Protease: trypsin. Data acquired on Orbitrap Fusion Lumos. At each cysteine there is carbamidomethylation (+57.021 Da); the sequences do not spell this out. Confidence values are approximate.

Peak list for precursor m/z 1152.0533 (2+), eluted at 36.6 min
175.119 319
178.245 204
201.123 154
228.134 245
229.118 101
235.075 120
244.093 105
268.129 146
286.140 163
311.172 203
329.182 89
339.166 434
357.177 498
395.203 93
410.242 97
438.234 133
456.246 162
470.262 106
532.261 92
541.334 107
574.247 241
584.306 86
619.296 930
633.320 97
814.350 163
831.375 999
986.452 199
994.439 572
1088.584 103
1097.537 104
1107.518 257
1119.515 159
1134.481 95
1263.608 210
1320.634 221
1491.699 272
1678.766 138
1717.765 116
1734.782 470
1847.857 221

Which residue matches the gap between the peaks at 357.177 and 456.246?
The difference is 99.069, which corresponds to valine (V), residue mass 99.068.

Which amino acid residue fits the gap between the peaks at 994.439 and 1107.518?
It works out to 113.079, which fits leucine or isoleucine (L/I) (residue mass 113.084).

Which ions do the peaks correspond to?
175.119 y1
201.123 a2
228.134 internal VGA
229.118 b2
244.093 internal GGE
268.129 b3-H2O
286.140 b3
329.182 a4
339.166 b4-H2O
357.177 b4
395.203 y3
438.234 b5-H2O
456.246 b5
532.261 y4
619.296 y5
814.350 y7-NH3
831.375 y7
994.439 y8
1107.518 y9
1263.608 y11
1320.634 y12
1491.699 y14
1717.765 y17-NH3
1734.782 y17
1847.857 y18

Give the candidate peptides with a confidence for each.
{"EVGAVIGGEGNGGVIYPDSHYGR": "almost certain, 99%"}

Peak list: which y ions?
y1, y3, y4, y5, y7, y8, y9, y11, y12, y14, y17 and y18.

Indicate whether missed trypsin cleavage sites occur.
Missed sites: 0.

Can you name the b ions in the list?
b2, b3, b4 and b5.